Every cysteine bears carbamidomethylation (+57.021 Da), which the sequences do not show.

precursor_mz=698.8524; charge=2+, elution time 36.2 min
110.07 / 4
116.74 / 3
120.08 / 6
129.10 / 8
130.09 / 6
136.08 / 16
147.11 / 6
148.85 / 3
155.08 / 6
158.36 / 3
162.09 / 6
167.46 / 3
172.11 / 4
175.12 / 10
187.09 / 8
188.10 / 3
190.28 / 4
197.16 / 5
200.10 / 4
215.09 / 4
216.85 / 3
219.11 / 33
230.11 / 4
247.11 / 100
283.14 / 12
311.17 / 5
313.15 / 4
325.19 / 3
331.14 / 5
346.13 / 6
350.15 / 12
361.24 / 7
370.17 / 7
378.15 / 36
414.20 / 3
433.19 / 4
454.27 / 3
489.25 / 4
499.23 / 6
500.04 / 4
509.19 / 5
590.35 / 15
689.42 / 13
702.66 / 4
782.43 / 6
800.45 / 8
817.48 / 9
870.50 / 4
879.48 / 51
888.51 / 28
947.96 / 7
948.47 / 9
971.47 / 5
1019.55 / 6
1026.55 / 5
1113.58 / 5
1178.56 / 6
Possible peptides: {"[Delta:H(2)C(2)]-YGMMAQVTQTLK": "90%"}
Precursor mass error: +0.9 ppm
Cleavages seen: 8 of 11
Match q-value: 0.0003
Measured neutral mass: 1395.690 Da
Annotated peaks: {"247.11": "b2", "378.15": "b3", "219.11": "a2", "888.51": "y8", "136.08": "Imm-Y", "590.35": "y5", "689.42": "y6", "350.15": "a3", "817.48": "y7", "129.10": "y1-18", "800.45": "y7-17", "361.24": "y3", "1019.55": "y9", "162.09": "a1", "147.11": "y1", "130.09": "y1-17", "509.19": "b4", "331.14": "int. MAQ", "200.10": "int. AQ", "230.11": "int. TQ", "870.50": "y8-18", "172.11": "int. AQ-28"}

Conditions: Digest: trypsin. Measured on Q Exactive.